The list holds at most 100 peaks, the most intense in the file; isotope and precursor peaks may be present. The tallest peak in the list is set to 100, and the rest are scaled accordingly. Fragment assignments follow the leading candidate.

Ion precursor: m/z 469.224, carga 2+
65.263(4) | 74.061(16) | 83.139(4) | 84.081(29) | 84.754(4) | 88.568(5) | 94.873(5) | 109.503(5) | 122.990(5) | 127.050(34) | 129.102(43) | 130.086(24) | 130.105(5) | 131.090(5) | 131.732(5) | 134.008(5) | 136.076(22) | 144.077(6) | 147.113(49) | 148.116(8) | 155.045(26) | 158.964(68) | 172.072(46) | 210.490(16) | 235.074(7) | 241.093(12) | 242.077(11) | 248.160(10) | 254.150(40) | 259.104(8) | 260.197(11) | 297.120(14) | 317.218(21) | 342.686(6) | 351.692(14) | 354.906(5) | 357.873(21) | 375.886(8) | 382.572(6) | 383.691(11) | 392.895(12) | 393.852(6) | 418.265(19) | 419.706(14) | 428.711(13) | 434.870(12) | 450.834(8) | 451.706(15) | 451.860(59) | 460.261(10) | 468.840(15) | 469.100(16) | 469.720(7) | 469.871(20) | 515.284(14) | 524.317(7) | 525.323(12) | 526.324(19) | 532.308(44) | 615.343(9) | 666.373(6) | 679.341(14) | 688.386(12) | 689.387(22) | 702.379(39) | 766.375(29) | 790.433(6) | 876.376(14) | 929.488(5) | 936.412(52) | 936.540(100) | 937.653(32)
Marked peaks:
74.06 T immonium
84.08 K-17 immonium
129.10 y1-18
130.09 y1-17
130.11 y1-18 13C
131.09 y1-17 13C
144.08 a2
147.11 y1
148.12 y1 13C
155.05 b2-17
172.07 b2
241.09 b3-18
242.08 b3-17
259.10 b3
260.20 y2
317.22 y3
351.69 y7-64^2
383.69 y7^2
418.27 y4
515.28 y5-17
532.31 y5
615.34 y6-64
679.34 y6
702.38 y7-64
766.38 y7
Shortlist:
1. GNSM(+15.99)NTGLK, 0.99
Calculated mass: 936.4335 Da
Share of listed intensity explained: 39%
Bonds covered: 7 of 8
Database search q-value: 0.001
Peptide ends: one end was not made by the enzyme
Residues the ladder does not order: G1-N2

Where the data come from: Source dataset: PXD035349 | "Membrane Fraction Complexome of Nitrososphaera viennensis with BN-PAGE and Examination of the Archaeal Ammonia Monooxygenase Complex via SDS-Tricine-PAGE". This one is from Nitrososphaera viennensis EN76. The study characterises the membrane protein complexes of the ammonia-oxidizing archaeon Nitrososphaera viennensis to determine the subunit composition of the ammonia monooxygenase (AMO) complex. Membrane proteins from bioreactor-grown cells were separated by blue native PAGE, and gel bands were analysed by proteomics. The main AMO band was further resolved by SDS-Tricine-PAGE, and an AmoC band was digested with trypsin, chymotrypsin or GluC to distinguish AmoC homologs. The peptides result from digestion with trypsin. Analysis was carried out on Q Exactive HF. The software merged each recognised isotope cluster into one peak at charge 1.